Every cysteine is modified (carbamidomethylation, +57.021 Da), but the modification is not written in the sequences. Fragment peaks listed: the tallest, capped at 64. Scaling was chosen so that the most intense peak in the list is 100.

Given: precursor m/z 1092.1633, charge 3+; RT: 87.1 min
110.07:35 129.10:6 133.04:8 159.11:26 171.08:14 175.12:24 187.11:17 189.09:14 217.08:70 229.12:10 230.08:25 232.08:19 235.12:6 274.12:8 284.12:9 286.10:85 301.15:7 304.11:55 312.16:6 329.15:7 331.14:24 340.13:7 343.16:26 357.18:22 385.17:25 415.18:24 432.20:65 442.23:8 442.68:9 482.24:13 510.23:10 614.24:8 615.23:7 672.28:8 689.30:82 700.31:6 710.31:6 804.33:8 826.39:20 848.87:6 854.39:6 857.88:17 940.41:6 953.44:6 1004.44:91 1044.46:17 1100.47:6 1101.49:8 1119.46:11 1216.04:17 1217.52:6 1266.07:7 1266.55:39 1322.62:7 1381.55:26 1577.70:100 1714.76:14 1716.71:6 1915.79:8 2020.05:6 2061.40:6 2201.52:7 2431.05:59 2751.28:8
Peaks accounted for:
110.07,H immonium
133.04,C(cam) immonium
159.11,int(SV-CO)
175.12,y1
187.11,int(SV)
189.09,a2
217.08,b2
229.12,int(DL)
230.08,int(ND)
232.08,int(AC)
235.12,int(HP)
274.12,int(CI)
286.10,b3-H2O
301.15,int(SVN)
304.11,b3
312.16,int(PVD)
329.15,int(VND)
331.14,int(VAC)
340.13,int(SDH)
343.16,int(NDL)
357.18,int(LDQ)
385.17,b4-H2O
415.18,y3-NH3
432.20,y3
442.23,int(VNDL)
614.24,b6-H2O
615.23,b6-NH3
672.28,y5-NH3
689.30,y5
804.33,y6
826.39,b8-H2O
848.87,y14-H2O^2
857.88,y14^2
1004.44,y8
1119.46,y9
1216.04,y21^2
1266.55,y10
1381.55,y11
1577.70,y13
1714.76,y14
2431.05,y21
Leading candidate: TDSVNDLVACIGISDHPVDFDSLDQEPCR [good]
Formula: C136H212N38O52S2
Matched intensity: 86%
Bond coverage: 13 of 28
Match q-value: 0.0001
Measured neutral mass: 3273.468 Da
Residues the ladder does not order: T1-D2, V4-V8, A9-D15, P17-V18, S22-L23, Q25-E26, P27-C28

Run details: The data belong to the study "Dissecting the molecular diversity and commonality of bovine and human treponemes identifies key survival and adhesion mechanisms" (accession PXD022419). Experimental condition: organism: Treponema sp. T19; material: cell pellet. Proteins were proteolysed with trypsin. Tandem mass spectra were obtained on Q Exactive.